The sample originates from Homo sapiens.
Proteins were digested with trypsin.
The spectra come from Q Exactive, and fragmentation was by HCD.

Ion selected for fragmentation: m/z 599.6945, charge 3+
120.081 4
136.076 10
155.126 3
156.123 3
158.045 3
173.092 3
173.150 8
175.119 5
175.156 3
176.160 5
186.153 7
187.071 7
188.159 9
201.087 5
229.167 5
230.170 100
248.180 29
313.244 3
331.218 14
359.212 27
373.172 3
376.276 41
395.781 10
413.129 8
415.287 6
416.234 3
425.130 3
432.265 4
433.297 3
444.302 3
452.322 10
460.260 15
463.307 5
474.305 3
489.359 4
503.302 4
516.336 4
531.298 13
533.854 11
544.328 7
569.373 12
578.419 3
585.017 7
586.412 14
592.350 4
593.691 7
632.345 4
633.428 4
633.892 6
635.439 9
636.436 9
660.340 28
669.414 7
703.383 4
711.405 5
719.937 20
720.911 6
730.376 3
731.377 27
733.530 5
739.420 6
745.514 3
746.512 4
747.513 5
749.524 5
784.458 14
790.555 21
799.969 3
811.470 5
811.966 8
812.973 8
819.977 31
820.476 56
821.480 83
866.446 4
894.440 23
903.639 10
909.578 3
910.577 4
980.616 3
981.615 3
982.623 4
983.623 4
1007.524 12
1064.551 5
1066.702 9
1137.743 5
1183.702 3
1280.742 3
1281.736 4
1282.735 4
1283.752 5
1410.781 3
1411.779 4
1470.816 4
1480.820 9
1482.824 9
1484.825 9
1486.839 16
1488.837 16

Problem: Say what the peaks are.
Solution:
136.076	imm(Y)
230.170	whole tag
331.218	a1
359.212	b1
373.172	internal TAEA
376.276	y1
395.781	y3++
432.265	a2
452.322	y4++
460.260	b2
503.302	a3
531.298	b3
533.854	y5++
569.373	y6++
593.691	prec-H2O+++
632.345	a4
633.892	y7++
660.340	b4
669.414	y8++
703.383	a5
711.405	b9++
719.937	y9++
731.377	b5
733.530	y2
790.555	y3
866.446	a6
894.440	b6
903.639	y4
1007.524	b7
1064.551	b8
1066.702	y5
1137.743	y6

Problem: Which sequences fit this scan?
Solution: (+229.16)-ETAEAYLGK(+229.16)K(+229.16) - near certain

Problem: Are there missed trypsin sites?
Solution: After K9; 1 in total.